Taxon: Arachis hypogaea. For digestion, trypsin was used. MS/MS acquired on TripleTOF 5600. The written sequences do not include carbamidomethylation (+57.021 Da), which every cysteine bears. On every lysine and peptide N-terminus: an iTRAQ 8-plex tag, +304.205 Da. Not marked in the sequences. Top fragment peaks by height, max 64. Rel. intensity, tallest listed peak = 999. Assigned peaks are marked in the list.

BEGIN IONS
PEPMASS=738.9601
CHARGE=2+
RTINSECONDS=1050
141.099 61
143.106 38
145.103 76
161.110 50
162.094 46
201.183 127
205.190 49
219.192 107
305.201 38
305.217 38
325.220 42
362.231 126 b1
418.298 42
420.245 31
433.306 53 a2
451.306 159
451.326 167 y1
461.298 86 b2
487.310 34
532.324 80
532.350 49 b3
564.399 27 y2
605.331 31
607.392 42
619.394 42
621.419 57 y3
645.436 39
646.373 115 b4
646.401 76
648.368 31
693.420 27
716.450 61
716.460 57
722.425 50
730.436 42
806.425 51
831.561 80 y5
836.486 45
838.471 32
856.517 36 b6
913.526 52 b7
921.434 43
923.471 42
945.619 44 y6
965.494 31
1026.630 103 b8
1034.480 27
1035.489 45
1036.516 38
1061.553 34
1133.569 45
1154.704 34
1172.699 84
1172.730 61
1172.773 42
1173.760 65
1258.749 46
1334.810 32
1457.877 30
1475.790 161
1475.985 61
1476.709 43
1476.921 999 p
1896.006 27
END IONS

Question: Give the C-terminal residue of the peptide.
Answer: K, that is, lysine.

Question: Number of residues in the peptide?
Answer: The peptide is 9 residues long.

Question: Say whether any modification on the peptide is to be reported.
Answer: The answer is no.

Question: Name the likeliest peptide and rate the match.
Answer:
1. GVANPLGIK, very high, 99%

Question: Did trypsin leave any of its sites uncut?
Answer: No missed cleavages.